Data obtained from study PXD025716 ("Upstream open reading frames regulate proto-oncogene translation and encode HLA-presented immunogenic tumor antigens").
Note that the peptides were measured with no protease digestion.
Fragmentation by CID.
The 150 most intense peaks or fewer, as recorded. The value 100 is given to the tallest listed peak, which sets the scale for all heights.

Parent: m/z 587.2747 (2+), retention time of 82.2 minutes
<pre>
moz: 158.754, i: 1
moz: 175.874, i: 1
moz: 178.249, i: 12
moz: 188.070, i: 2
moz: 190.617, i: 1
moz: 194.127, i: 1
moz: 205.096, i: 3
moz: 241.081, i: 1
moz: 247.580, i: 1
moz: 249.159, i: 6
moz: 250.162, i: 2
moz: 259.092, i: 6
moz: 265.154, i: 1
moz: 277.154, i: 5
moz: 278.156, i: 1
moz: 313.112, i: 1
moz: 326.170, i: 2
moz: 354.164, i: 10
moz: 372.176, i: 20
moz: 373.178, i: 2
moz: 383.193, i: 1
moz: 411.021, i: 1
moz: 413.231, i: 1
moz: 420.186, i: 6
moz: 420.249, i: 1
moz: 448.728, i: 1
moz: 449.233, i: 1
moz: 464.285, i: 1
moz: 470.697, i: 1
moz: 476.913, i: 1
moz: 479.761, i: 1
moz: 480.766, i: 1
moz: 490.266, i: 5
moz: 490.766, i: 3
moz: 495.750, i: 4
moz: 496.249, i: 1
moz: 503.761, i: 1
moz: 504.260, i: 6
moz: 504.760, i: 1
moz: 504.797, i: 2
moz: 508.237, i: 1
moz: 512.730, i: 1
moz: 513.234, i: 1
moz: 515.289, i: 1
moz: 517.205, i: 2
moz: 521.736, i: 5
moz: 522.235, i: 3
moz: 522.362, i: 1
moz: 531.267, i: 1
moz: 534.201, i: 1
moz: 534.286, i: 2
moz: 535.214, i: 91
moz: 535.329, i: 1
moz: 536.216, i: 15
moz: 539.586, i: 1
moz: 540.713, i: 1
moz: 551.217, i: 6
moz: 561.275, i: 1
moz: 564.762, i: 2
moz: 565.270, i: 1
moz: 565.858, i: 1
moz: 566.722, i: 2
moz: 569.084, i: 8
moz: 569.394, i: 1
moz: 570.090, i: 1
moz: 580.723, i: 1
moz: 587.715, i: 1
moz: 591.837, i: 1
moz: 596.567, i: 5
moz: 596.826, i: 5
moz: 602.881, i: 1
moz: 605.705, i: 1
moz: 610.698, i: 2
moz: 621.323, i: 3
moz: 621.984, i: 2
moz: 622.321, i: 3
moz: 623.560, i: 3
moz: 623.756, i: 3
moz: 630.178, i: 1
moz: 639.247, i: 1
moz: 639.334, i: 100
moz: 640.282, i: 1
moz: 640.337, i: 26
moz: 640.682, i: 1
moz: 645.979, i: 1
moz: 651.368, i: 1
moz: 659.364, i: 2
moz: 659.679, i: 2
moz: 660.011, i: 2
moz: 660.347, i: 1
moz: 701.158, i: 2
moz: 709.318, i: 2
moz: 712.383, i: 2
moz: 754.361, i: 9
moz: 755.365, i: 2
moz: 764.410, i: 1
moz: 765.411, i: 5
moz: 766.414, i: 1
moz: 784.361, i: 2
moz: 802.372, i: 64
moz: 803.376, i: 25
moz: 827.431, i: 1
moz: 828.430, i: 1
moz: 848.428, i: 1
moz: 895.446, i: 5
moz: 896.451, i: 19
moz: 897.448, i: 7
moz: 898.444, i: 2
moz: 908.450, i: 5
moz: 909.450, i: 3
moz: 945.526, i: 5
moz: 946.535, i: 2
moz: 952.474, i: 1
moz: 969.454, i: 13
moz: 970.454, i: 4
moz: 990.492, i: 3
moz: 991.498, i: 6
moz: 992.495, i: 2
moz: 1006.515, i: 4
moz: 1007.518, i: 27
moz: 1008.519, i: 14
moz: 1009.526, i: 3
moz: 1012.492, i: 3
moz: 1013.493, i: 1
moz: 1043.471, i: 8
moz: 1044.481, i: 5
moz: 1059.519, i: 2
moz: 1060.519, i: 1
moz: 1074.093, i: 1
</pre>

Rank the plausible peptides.
* EELPGLDSQW (prob. 0.99)

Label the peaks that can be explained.
205.096 y1; 420.186 y3; 535.214 y4; 802.372 y7; 259.092 b2; 372.176 b3; 639.334 b6; 754.361 b7; 969.454 b9; 517.205 y4-H2O; 784.361 y7-H2O; 241.081 b2-H2O; 354.164 b3-H2O; 508.237 b5-H2O; 621.323 b6-H2O; 383.193 internal PGLD; 373.178 b3 isotope; 536.216 y4 isotope; 640.337 b6 isotope; 755.365 b7 isotope; 803.376 y7 isotope; 970.454 b9 isotope

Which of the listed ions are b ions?
b2, b3, b6, b7 and b9.

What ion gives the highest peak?
The peak at m/z 639.334 is b6: the first 6 residues (EELPGL), charge 1+.